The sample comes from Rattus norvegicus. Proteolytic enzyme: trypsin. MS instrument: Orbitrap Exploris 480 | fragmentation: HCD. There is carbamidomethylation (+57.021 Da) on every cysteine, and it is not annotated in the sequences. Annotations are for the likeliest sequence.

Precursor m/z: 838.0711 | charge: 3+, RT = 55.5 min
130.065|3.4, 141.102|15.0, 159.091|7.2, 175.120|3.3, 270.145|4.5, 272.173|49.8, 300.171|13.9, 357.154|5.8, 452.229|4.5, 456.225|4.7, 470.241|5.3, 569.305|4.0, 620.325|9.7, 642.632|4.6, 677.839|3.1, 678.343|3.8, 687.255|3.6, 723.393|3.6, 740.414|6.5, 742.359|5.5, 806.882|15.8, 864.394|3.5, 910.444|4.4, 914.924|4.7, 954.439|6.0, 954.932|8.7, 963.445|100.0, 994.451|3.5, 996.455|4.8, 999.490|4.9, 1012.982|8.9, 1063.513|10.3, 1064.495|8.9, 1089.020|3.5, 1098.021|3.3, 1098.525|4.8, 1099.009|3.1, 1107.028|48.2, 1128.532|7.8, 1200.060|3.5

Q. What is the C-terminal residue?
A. Arginine, R.

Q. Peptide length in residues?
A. Residues: 21.

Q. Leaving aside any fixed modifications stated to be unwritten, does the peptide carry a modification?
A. The answer is no.

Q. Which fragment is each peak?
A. 175.120 [y1], 272.173 [y2], 740.414 [y6], 620.325 [y10^2], 677.839 [y11^2], 742.359 [y12^2], 806.882 [y13^2], 864.394 [y14^2], 914.924 [y15^2], 963.445 [y16^2], 1012.982 [y17^2], 1063.513 [y18^2], 1107.028 [y19^2], 1200.060 [y20^2], 300.171 [b2], 723.393 [y6-NH3], 954.439 [y16-H2O^2], 954.932 [y16-NH3^2], 1098.021 [y19-H2O^2], 470.241 [b4-H2O], 569.305 [b5-H2O], 159.091 [Imm-W], 678.343 [y11^2 M+1], 1098.525 [y19-H2O^2 M+1]

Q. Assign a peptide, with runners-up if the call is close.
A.
1) IWSTVPTDEEDEIQEPTNRPR | 0.99

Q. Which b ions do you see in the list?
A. b2.

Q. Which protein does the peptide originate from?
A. Ribosome biogenesis protein WDR12 (Wdr12, P61480), residues 215 to 235.

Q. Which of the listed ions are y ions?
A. y1, y2, y6, y10, y11, y12, y13, y14, y15, y16, y17, y18, y19 and y20.

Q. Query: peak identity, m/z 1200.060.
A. Peak at m/z 1200.060, assigned y20^2: the last 20 residues (WSTVPTDEEDEIQEPTNRPR), charge 2+.